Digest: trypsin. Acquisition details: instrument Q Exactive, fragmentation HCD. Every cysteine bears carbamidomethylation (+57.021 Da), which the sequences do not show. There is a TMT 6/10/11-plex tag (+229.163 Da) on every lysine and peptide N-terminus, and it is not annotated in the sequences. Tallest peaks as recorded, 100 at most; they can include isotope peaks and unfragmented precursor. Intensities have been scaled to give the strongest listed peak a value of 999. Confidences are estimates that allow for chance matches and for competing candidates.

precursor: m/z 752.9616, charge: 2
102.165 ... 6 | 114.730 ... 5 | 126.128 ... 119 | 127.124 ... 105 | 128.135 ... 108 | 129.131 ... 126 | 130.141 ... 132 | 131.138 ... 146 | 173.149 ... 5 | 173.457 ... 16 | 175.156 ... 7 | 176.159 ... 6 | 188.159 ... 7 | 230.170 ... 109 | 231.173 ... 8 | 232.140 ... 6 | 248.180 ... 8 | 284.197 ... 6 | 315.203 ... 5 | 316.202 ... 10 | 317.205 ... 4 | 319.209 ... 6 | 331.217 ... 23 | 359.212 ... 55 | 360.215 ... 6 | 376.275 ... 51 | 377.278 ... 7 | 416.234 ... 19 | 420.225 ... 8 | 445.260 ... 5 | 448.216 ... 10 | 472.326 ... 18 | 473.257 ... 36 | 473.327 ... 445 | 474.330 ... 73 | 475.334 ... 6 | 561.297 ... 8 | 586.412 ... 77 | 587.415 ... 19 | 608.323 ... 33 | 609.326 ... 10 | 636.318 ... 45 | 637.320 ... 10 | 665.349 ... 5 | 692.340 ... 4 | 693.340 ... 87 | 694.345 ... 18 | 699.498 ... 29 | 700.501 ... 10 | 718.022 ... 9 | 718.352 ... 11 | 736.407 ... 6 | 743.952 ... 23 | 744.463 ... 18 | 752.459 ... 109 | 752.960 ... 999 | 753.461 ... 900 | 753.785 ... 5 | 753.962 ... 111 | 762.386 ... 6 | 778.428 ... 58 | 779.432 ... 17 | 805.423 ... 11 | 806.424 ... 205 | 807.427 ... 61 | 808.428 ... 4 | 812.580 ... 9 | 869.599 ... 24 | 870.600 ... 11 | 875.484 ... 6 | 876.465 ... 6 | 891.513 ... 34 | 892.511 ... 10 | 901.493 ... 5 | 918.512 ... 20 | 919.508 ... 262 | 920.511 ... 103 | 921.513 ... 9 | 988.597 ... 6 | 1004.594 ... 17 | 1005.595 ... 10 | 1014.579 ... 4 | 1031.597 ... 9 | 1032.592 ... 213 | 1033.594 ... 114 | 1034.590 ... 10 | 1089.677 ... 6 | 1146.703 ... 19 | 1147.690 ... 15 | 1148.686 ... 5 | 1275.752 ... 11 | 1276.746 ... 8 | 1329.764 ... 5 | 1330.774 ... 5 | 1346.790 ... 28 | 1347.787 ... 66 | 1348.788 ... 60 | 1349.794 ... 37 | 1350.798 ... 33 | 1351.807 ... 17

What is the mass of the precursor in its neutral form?
Mass (neutral) 1503.909 Da, computed as (m/z − 1.00728) × 2.

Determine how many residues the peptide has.
Number of residues: 10.

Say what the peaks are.
y(1) (376.275) | y(2) (473.327) | y(3) (586.412) | y(4) (699.498) | y(5) (812.580) | y(6) (869.599) | y(8) (1089.677) | y(9) (1146.703) | b(1) (359.212) | b(2) (416.234) | b(3) (473.257) | b(4) (636.318) | b(5) (693.340) | b(6) (806.424) | b(7) (919.508) | b(8) (1032.592) | b(7)-H2O (901.493) | b(8)-H2O (1014.579) | a(1) (331.217) | a(3) (445.260) | a(4) (608.323) | a(5) (665.349) | a(6) (778.428) | a(7) (891.513) | a(8) (1004.594) | p-H2O++ (743.952) | p++ (752.960) | GLI internal (284.197) | cleaved tag (230.170) | reporter (126.128) | reporter (127.124) | reporter (128.135) | reporter (129.131) | reporter (130.141) | reporter (131.138) | cleaved tag 13C (231.173) | b(1) 13C (360.215) | y(1) 13C (377.278) | y(2) 13C (474.330) | y(2) 13C2 (475.334) | y(3) 13C (587.415) | a(4) 13C (609.326) | b(4) 13C (637.320) | b(5) 13C (694.345) | y(4) 13C (700.501) | p++ 13C (753.461) | p++ 13C2 (753.962) | a(6) 13C (779.432) | b(6) 13C (807.427) | b(6) 13C2 (808.428) | y(6) 13C (870.600) | a(7) 13C (892.511) | b(7) 13C (920.511) | b(7) 13C2 (921.513) | a(8) 13C (1005.595) | b(8) 13C (1033.594) | b(8) 13C2 (1034.590)

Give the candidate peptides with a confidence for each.
- EGGYGLIIPK (99%)

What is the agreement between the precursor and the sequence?
Calculated m/z: 752.9606; error: +1.3 ppm.

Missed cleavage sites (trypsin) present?
No site was missed.

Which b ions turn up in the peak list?
b1, b2, b3, b4, b5, b6, b7 and b8.

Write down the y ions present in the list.
y1, y2, y3, y4, y5, y6, y8 and y9.